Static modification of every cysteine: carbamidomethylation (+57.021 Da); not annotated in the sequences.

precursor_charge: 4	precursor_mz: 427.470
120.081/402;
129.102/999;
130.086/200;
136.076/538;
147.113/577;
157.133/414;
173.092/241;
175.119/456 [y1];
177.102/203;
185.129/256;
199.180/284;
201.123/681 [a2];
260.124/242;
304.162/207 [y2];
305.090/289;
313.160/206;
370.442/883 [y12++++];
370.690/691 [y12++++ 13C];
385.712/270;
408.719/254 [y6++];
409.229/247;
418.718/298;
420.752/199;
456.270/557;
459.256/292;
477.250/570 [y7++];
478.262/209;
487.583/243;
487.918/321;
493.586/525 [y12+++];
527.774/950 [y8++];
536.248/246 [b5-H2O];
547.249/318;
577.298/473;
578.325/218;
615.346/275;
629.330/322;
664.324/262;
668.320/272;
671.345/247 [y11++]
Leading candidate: DLHSTVTHNIREER
Reliability: 99%
Modifications: none
Elemental formula: C70H115N25O25
Share of listed intensity explained: 37%
Bonds covered: 7 of 13
Measured neutral mass: 1705.851 Da
Residues whose order the peaks leave open: D1-L2, S4-V6, N9-E12

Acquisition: Origin (species): Homo sapiens. Experimental condition: strain: U2OS; treatment: hydroxyurea; time: 24 h; extract: His10-SUMO-2 conjugate purification (denaturing). Digestion enzyme: trypsin. Precursors were fragmented using HCD.